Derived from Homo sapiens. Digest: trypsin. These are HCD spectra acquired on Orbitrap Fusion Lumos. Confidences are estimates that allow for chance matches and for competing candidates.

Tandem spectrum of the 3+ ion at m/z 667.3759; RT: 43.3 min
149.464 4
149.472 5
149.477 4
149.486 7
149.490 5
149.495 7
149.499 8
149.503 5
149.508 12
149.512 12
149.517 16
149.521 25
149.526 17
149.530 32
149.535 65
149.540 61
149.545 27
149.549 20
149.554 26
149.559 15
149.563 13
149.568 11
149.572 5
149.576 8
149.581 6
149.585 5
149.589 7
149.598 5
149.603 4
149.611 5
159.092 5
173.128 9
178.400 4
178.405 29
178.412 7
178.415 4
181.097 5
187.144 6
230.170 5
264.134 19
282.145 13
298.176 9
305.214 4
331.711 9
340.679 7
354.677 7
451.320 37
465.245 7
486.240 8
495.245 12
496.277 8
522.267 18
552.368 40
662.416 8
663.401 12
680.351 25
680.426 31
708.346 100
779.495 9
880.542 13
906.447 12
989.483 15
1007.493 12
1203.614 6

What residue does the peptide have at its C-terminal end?
K, lysine.

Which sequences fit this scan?
#1 [TMTpro]-C[Carbamidomethyl]GWPTTITVQTK[TMTpro] 99%

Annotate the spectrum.
* 708.346 = b3
* 552.368 = y2
* 451.320 = y1
* 680.426 = y3
* 680.351 = a3
* 522.267 = b2
* 989.483 = b6-H2O
* 880.542 = y5
* 906.447 = b5
* 1007.493 = b6
* 663.401 = y3-NH3
* 331.711 = y3-H2O++
* 779.495 = y4
* 662.416 = y3-H2O
* 465.245 = b1
* 1203.614 = b8-H2O
* 159.092 = imm(W)
* 305.214 = cleaved tag

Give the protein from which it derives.
E3 ubiquitin-protein ligase MYCBP2 (MYCBP2, O75592), residues 2281 to 2292.